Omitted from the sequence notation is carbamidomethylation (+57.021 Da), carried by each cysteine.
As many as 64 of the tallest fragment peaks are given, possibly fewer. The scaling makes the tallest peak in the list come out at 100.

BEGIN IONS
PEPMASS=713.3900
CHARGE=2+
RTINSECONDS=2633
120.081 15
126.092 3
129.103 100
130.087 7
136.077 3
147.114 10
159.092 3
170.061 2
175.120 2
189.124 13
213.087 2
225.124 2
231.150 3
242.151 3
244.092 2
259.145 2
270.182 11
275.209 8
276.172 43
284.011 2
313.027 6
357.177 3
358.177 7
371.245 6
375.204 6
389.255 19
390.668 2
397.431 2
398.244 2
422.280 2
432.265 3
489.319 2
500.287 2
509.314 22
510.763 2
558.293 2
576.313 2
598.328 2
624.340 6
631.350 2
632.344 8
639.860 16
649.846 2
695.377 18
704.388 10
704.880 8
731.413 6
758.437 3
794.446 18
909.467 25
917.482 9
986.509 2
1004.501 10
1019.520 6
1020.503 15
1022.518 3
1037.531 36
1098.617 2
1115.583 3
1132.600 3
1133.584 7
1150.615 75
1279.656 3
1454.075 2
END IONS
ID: FKLQDVADSFKK
Probability correct: 90%
Calculated monoisotopic mass: 1424.7664 Da
Backbone bonds with an ion: 11 of 11
Stretches of unproven order: none
Marked peaks:
120.081 → imm. F
129.103 → y1-H2O
130.087 → y1-NH3
147.114 → y1
242.151 → internal LQ
244.092 → internal QD
259.145 → b2-NH3
275.209 → y2
276.172 → b2
357.177 → internal LQD
371.245 → b3-H2O
389.255 → b3
422.280 → y3
500.287 → b4-NH3
509.314 → y4
624.340 → y5
631.350 → y11-NH3++
632.344 → b5
639.860 → y11++
695.377 → y6
704.388 → p-H2O++
704.880 → p-NH3++
731.413 → b6
794.446 → y7
909.467 → y8
917.482 → b8
986.509 → b9-H2O
1004.501 → b9
1019.520 → y9-H2O
1020.503 → y9-NH3
1037.531 → y9
1132.600 → y10-H2O
1150.615 → y10

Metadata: Sampled organism(s): Homo sapiens. enzyme=trypsin. Ions fragmented via HCD.